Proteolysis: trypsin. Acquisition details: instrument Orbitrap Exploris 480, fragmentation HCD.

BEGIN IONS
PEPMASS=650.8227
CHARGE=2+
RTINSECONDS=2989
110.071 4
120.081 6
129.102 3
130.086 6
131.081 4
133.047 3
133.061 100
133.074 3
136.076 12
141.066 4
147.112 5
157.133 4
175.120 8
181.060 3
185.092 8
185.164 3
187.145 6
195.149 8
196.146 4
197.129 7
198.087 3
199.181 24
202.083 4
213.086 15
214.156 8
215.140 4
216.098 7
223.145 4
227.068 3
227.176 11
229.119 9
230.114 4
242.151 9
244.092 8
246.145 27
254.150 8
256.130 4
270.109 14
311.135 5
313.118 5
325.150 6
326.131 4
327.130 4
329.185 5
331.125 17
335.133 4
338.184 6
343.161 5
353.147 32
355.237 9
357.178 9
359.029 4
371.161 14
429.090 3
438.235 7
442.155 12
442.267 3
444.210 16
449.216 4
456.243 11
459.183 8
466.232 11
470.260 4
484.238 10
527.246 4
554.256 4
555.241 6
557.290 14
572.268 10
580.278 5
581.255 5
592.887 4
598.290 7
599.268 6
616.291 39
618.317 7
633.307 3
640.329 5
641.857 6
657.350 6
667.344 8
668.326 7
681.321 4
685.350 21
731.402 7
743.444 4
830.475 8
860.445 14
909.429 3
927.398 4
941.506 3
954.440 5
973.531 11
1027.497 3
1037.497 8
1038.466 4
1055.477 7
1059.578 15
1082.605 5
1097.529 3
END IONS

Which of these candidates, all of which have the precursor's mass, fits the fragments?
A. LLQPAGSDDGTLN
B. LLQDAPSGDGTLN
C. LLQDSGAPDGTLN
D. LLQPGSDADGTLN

C. Matches (b and y ions) = 5 for A, 6 for B, 9 for C and 5 for D.

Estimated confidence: firm, 99%
Peak assignments: 133.061 = y1, 616.291 = y6, 246.145 = y2, 199.181 = a2, 685.350 = b7, 331.125 = internal QDS, 444.210 = internal LQDS, 270.109 = internal PDG, 557.290 = b5, 227.176 = b2, 484.238 = internal PDGTL, 229.119 = y2-NH3, 355.237 = b3, 357.178 = internal LQD, 667.344 = b7-H2O, 1037.497 = b11-H2O, 668.326 = b7-NH3, 216.098 = internal SGA, 599.268 = y6-NH3, 329.185 = y3-H2O, 954.440 = b10, 1038.466 = b11-NH3, 470.260 = b4, 442.267 = a4, 198.087 = internal SGA-H2O